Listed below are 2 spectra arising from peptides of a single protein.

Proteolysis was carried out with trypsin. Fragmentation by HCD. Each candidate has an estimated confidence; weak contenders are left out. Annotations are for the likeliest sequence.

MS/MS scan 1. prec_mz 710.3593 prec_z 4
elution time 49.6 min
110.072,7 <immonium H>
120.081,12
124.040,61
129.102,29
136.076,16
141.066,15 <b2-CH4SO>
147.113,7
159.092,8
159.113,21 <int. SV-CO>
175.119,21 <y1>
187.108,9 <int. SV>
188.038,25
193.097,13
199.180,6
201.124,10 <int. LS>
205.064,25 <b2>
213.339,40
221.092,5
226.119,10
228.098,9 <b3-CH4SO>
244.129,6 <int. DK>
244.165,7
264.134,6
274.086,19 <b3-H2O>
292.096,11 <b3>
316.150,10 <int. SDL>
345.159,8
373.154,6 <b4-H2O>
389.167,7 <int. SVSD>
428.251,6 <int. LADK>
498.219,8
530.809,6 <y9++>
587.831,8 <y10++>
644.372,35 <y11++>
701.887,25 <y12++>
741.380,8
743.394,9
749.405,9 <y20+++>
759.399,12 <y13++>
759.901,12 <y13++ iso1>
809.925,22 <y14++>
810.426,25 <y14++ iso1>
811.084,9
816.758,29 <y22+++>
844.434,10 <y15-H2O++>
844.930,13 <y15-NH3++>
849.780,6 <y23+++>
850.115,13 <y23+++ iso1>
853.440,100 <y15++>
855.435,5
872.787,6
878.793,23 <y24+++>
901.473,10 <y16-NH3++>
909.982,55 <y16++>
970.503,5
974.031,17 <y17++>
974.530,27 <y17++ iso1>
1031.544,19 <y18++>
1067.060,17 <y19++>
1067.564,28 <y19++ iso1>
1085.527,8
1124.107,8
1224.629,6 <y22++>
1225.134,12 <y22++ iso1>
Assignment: GM[Oxidation]SVSDLADKLSTDDLNSLIAHAHRR
P(correct): 0.99

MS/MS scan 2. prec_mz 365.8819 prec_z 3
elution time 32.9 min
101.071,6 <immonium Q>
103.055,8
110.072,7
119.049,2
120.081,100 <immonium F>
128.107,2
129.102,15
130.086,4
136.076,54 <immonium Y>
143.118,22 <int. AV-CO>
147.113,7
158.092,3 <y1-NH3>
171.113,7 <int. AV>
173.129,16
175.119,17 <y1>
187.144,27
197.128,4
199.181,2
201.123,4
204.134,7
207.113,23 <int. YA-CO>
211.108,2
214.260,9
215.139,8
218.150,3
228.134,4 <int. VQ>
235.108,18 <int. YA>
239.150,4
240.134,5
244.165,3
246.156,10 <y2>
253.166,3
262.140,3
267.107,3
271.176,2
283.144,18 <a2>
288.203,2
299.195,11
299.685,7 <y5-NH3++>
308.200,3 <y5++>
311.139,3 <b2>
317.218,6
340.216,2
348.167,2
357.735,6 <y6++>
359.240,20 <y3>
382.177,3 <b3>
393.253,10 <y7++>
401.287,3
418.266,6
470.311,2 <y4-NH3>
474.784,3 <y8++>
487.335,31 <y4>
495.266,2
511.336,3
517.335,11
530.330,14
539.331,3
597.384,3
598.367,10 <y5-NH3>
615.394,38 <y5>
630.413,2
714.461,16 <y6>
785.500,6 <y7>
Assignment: FYAVQKLAR
P(correct): 0.99

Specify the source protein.
MICOS complex subunit MIC60 (IMMT, Q16891, Homo sapiens).

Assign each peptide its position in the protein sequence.
GMSVSDLADKLSTDDLNSLIAHAHRR (386-411), FYAVQKLAR (635-643).

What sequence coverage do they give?
Coverage 5% (35/758 residues).